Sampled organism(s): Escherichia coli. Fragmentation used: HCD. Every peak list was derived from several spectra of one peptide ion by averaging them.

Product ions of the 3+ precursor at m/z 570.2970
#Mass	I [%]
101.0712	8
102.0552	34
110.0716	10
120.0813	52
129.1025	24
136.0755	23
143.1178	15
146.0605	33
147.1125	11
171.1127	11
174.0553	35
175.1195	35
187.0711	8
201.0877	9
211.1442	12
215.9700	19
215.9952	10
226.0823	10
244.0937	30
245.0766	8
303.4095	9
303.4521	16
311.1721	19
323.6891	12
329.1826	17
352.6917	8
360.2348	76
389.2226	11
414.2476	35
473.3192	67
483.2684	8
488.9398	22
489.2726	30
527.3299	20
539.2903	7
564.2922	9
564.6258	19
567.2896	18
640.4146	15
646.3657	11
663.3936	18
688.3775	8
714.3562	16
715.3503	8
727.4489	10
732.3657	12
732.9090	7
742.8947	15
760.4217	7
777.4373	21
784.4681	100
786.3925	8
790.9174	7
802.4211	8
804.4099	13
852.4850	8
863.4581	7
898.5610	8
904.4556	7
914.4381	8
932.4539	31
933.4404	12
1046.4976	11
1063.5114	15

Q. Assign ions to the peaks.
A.
| m/z | ion |
|---|---|
| 102.0552 | a1 |
| 120.0813 | imm(F) |
| 143.1178 | int LG-CO |
| 171.1127 | int LG |
| 175.1195 | y1 |
| 201.0877 | int AE |
| 226.0823 | int EN-H2O |
| 244.0937 | int EN |
| 245.0766 | b2 |
| 323.6891 | y5-NH3++ |
| 360.2348 | y3 |
| 389.2226 | y6++ |
| 473.3192 | y4 |
| 488.9398 | y12+++ |
| 489.2726 | y12+++ iso1 |
| 564.2922 | precursor-H2O+++ |
| 564.6258 | precursor-NH3+++ |
| 567.2896 | b5-H2O |
| 646.3657 | y5-NH3 |
| 663.3936 | y5 |
| 714.3562 | b6-H2O |
| 715.3503 | b6-NH3 |
| 732.3657 | b6 |
| 732.9090 | y12++ |
| 760.4217 | y6-NH3 |
| 777.4373 | y6 |
| 904.4556 | a8 |
| 914.4381 | b8-H2O |
| 932.4539 | b8 |
| 1046.4976 | b9 |

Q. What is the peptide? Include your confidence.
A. EDIRAFAENW[Trp->Kynurenin]LGKR, 0.99